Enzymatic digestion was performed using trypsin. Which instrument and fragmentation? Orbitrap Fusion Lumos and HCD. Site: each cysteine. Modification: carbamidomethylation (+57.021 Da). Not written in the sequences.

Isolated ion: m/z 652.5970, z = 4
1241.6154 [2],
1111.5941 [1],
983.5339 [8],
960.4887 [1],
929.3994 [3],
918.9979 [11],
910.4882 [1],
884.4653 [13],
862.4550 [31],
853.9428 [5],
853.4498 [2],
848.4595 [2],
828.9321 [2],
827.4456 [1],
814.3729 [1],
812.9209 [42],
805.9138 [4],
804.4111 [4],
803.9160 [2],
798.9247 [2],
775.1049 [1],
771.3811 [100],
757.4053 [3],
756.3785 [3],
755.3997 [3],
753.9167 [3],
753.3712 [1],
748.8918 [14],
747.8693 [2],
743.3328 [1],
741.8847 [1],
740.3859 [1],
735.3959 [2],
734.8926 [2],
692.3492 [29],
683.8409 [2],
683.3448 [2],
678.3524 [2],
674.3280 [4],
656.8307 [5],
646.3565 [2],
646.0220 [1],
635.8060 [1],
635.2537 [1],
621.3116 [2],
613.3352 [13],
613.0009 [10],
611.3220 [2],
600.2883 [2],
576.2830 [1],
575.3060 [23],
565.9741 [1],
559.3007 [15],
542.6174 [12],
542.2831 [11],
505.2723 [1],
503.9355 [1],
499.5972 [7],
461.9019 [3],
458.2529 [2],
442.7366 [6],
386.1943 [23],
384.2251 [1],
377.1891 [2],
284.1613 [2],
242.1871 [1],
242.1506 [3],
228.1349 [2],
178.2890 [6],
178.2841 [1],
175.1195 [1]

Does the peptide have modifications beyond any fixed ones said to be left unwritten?
No, none to report.

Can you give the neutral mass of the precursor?
2606.359 Da, i.e. (m/z − 1.00728) × 4.

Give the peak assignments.
* 175.1195 = y1
* 458.2529 = y3
* 559.3007 = y4
* 674.3280 = y5
* 771.3811 = y6
* 386.1943 = y6++
* 884.4653 = y7
* 442.7366 = y7++
* 983.5339 = y8
* 1111.5941 = y9
* 743.3328 = b6
* 814.3729 = b7
* 929.3994 = b8
* 1241.6154 = b11
* 621.3116 = b11++
* 656.8307 = b12++
* 692.3492 = b13++
* 461.9019 = b13+++
* 748.8918 = b14++
* 499.5972 = b14+++
* 812.9209 = b15++
* 542.2831 = b15+++
* 862.4550 = b16++
* 575.3060 = b16+++
* 918.9979 = b17++
* 613.0009 = b17+++
* 753.3712 = y6-H2O
* 377.1891 = y6-H2O++
* 683.3448 = b13-H2O++
* 683.8409 = b13-NH3++
* 803.9160 = b15-H2O++
* 804.4111 = b15-NH3++
* 853.4498 = b16-H2O++
* 853.9428 = b16-NH3++
* 910.4882 = b17-NH3++
* 228.1349 = QV internal
* 242.1506 = LQ internal
* 384.2251 = AALQ internal
* 542.6174 = b15+++ isotope
* 613.3352 = b17+++ isotope

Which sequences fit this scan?
QRAEEEADKAIAALQVLPDTPWR (prob. 99%)

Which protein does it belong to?
Octaprenyl diphosphate synthase (ispB, P0AD57), residues 286 to 308.

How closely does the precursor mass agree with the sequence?
Since the calculated m/z is 652.5936, the error works out to +5.2 ppm.

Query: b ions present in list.
b6, b7, b8, b11, b12, b13, b14, b15, b16 and b17.